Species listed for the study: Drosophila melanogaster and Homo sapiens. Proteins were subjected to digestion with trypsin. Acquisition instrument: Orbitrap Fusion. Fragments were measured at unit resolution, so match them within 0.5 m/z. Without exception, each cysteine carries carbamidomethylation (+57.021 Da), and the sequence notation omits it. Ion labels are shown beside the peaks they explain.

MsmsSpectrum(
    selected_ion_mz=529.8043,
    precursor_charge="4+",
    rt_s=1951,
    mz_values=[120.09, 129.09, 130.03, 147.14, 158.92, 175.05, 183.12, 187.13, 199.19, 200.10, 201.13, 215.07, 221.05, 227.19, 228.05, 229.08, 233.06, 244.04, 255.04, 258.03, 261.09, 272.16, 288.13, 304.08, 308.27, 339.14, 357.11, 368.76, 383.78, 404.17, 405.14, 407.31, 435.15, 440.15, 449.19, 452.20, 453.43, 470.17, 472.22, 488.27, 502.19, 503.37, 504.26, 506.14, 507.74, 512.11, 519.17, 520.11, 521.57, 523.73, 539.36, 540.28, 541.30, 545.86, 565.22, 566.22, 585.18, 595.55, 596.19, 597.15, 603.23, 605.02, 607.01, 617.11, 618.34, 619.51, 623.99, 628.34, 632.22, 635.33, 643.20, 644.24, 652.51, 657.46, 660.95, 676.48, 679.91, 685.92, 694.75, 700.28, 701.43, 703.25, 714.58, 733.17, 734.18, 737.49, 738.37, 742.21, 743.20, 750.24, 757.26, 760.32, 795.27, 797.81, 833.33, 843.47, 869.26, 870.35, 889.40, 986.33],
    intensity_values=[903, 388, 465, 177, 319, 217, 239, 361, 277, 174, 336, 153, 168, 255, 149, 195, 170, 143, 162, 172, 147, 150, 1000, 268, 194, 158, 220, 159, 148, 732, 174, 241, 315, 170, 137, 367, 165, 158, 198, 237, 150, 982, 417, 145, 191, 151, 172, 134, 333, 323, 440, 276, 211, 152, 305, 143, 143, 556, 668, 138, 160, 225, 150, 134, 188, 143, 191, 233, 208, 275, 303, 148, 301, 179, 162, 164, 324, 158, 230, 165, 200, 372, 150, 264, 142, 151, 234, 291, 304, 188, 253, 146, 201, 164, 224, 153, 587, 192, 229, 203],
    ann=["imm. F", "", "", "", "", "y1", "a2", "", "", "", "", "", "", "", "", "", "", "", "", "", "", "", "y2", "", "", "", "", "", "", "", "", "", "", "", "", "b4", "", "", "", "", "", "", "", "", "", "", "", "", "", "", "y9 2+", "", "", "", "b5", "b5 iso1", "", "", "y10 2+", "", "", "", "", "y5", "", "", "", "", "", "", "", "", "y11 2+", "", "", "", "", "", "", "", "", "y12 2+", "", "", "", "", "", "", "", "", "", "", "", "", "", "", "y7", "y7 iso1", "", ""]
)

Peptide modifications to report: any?
Negative.

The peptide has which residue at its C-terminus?
Arginine (R).

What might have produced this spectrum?
LPIQLFTILAHHDITDLR (0.99)

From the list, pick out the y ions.
y1, y2, y5, y7, y9, y10, y11 and y12.

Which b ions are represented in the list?
b4 and b5.

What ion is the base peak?
Assignment for m/z 288.13: y2, i.e. the last 2 residues (LR), charge 1+.

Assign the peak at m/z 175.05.
m/z 175.05 is assigned as y1, that is, the last residue (R), charge 1+.